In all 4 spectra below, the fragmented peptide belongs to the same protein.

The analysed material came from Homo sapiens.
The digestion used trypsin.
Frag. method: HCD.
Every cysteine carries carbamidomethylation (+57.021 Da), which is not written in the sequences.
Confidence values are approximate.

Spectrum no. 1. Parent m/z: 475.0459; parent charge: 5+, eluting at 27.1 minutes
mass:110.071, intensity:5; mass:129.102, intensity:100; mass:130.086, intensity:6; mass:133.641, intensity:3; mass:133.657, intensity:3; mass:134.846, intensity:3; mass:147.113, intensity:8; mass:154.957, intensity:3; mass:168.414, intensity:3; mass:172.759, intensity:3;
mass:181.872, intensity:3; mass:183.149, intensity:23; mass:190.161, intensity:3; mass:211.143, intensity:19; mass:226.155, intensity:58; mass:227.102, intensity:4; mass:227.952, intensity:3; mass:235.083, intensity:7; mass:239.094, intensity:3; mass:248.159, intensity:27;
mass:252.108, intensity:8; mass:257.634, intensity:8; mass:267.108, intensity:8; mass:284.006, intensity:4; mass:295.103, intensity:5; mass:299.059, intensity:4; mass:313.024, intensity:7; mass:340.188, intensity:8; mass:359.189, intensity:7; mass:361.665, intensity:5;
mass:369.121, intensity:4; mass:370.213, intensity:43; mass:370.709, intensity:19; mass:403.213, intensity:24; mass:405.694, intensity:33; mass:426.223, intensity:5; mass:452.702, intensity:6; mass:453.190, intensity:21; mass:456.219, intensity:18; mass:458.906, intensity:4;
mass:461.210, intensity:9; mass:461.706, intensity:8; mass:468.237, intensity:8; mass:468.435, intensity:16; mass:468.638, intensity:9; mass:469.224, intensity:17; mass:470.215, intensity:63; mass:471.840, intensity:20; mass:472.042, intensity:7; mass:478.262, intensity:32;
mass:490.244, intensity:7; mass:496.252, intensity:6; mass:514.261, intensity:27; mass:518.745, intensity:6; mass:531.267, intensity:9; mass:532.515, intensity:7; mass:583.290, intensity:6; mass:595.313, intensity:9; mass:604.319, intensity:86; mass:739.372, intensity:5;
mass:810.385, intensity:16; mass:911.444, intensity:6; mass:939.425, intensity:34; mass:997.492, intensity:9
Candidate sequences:
* NHRTTEAEPKPLEEPKHETK (99%)
Fragment matches: 110.071 -> Imm-H, 129.102 -> y1-H2O, 130.086 -> y1-NH3, 147.113 -> y1, 183.149 -> int(PL-CO), 211.143 -> int(PL), 226.155 -> int(PK), 227.102 -> int(EP), 235.083 -> b2-NH3, 248.159 -> y2, 252.108 -> b2, 257.634 -> y4²⁺, 267.108 -> int(HE), 340.188 -> int(PLE), 359.189 -> y3-H2O, 361.665 -> b6-NH3²⁺, 370.213 -> y6²⁺, 403.213 -> y10³⁺, 405.694 -> b7²⁺, 458.906 -> b12³⁺, 461.210 -> b8-H2O²⁺, 461.706 -> b8-NH3²⁺, 469.224 -> int(PLEE), 470.215 -> b8²⁺, 478.262 -> y12³⁺, 490.244 -> y8-H2O²⁺, 496.252 -> y4-H2O, 514.261 -> y4, 518.745 -> b9²⁺, 595.313 -> y10-H2O²⁺, 604.319 -> y10²⁺, 810.385 -> b7, 939.425 -> b8, 997.492 -> y8

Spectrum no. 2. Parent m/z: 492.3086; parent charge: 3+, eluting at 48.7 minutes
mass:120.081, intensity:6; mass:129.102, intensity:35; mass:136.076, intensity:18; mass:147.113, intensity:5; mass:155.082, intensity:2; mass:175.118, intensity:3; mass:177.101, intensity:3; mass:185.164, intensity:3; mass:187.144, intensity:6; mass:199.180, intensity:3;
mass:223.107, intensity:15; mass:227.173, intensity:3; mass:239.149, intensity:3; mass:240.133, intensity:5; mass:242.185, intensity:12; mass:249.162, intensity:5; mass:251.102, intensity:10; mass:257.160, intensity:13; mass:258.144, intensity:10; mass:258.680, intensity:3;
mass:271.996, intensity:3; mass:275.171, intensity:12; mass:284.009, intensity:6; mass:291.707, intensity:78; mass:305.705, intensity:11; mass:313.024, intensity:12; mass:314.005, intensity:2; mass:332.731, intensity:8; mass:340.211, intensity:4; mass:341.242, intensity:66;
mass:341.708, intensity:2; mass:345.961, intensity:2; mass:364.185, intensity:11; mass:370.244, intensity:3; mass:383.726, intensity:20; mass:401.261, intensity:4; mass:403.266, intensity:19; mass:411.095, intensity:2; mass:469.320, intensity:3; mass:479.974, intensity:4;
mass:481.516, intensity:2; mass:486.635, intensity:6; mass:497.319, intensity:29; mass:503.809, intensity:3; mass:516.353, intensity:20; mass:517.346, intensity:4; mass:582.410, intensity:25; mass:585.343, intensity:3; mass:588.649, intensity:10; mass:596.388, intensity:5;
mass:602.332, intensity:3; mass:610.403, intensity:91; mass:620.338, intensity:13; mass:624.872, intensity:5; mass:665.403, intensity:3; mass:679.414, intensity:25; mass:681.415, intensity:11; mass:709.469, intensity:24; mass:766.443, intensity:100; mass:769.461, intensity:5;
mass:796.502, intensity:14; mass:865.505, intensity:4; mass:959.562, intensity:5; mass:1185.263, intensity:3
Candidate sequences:
* LLRNLVSYLKQK (99%)
Fragment matches: 129.102 -> y1-H2O, 136.076 -> Imm-Y, 147.113 -> y1, 199.180 -> a2, 223.107 -> int(SY-CO), 227.173 -> b2, 242.185 -> int(LK), 249.162 -> b4²⁺, 251.102 -> int(SY), 257.160 -> y2-H2O, 258.144 -> y2-NH3, 258.680 -> y4²⁺, 275.171 -> y2, 305.705 -> b5²⁺, 340.211 -> y5²⁺, 364.185 -> int(SYL), 370.244 -> int(LKQ), 383.726 -> y6²⁺, 403.266 -> y3, 469.320 -> a4, 486.635 -> precursor-NH3³⁺, 497.319 -> b4, 516.353 -> y4, 582.410 -> a5, 610.403 -> b5, 624.872 -> y10²⁺, 679.414 -> y5, 681.415 -> y11²⁺, 709.469 -> b6, 766.443 -> y6, 796.502 -> b7, 865.505 -> y7, 959.562 -> b8

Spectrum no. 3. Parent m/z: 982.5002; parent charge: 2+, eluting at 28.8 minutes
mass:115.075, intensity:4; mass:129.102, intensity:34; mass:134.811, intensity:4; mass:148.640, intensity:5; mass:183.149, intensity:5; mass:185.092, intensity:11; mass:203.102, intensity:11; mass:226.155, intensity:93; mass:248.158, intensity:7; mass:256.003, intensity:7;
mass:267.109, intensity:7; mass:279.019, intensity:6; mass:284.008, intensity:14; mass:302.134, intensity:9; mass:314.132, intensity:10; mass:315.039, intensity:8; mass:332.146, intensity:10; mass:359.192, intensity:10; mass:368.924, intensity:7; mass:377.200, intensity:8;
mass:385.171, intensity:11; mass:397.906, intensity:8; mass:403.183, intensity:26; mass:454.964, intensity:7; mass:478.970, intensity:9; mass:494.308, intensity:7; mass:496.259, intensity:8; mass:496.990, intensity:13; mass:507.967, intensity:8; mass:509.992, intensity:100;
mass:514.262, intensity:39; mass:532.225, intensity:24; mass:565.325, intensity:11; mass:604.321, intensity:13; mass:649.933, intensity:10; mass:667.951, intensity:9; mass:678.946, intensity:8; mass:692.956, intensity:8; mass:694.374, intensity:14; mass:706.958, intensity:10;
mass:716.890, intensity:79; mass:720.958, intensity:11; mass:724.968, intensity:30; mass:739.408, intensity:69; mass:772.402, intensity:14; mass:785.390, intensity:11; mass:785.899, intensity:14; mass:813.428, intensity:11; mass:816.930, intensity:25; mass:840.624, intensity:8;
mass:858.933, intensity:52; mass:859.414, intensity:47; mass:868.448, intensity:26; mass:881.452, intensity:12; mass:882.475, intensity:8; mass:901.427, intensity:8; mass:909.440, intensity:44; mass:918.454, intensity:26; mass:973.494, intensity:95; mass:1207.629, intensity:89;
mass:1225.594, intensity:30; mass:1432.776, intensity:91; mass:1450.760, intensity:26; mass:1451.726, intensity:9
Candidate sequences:
* TTEAEPKPLEEPKHETK (99%)
Fragment matches: 129.102 -> y1-H2O, 185.092 -> b2-H2O, 203.102 -> b2, 226.155 -> int(PK), 248.158 -> y2, 267.109 -> int(HE), 302.134 -> int(TEA), 314.132 -> b3-H2O, 332.146 -> b3, 359.192 -> y3-H2O, 377.200 -> y3, 385.171 -> b4-H2O, 403.183 -> b4, 514.262 -> y4, 532.225 -> b5, 604.321 -> y10²⁺, 694.374 -> int(PKPLEE), 716.890 -> y12²⁺, 739.408 -> y6, 772.402 -> y13-H2O²⁺, 785.390 -> b14-H2O²⁺, 785.899 -> b14-NH3²⁺, 816.930 -> y14²⁺, 858.933 -> b15²⁺, 868.448 -> y7, 881.452 -> y15²⁺, 909.440 -> b16²⁺, 973.494 -> precursor-H2O²⁺, 1207.629 -> y10, 1225.594 -> b11, 1432.776 -> y12, 1450.760 -> b13

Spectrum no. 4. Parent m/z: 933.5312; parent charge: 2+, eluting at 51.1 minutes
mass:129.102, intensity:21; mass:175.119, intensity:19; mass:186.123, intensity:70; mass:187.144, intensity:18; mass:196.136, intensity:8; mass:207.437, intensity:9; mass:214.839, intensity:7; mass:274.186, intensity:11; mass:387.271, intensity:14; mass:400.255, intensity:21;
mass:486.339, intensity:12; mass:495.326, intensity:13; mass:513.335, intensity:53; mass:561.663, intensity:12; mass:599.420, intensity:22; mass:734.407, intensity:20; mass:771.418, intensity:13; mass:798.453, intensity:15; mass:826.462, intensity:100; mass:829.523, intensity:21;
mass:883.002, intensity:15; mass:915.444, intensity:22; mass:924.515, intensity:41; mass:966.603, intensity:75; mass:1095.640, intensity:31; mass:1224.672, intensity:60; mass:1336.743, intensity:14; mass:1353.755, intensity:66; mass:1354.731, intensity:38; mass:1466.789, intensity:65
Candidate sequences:
* TLGKLEEEHMVIVIVR (99%)
Fragment matches: 175.119 -> y1, 186.123 -> int(GK), 187.144 -> a2, 274.186 -> y2, 387.271 -> y3, 400.255 -> b4, 486.339 -> y4, 495.326 -> b5-H2O, 513.335 -> b5, 599.420 -> y5, 771.418 -> b7, 826.462 -> y14²⁺, 829.523 -> y7, 883.002 -> y15²⁺, 924.515 -> precursor-H2O²⁺, 966.603 -> y8, 1095.640 -> y9, 1224.672 -> y10, 1466.789 -> y12

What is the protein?
Putative RNA-binding protein 15B (RBM15B, Q8NDT2).

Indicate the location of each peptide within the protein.
NHRTTEAEPKPLEEPKHETK (687-706), TTEAEPKPLEEPKHETK (690-706), LLRNLVSYLKQK (820-831), TLGKLEEEHMVIVIVR (872-887).

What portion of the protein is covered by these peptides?
They account for 48 of the protein's 890 residues (5%).